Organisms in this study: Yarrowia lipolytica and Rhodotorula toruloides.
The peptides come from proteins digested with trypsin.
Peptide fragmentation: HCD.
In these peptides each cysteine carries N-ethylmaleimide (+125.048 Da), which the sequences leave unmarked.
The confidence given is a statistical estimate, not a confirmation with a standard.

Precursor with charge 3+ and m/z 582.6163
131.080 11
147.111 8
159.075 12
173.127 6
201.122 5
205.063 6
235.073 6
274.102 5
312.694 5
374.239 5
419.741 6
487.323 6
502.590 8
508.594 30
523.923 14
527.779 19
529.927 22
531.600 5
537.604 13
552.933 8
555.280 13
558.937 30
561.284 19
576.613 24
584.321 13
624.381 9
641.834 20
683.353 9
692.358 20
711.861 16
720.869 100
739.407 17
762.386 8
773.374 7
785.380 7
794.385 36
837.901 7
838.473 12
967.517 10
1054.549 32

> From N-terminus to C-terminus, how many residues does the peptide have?
16 residues in total.

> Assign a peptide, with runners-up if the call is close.
ASM[Oxidation]GTDISEVDHLNIK
Confidence in the match: very high
Lower-ranked matches: n/a

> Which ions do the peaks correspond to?
720.87 y13(2+) | 794.39 y14(2+) | 1054.55 y9 | 558.94 y15(3+) | 576.61 precursor-18(3+) | 529.93 y14(3+) | 692.36 y12(2+) | 641.83 y11(2+) | 561.28 precursor-64(3+) | 527.78 y9(2+) | 739.41 y6 | 711.86 y13-18(2+) | 584.32 y10(2+) | 838.47 y7 | 159.08 b2 | 131.08 a2 | 967.52 y8 | 624.38 y5 | 683.35 y12-18(2+) | 762.39 y14-64(2+) | 147.11 y1 | 785.38 y14-18(2+) | 837.90 y15(2+) | 173.13 internal IS-28 | 487.32 y4 | 235.07 internal SM[Oxidation] | 419.74 y7(2+) | 205.06 internal M[Oxidation]G | 374.24 y3 | 274.10 internal GTD | 201.12 internal IS | 312.69 y5(2+)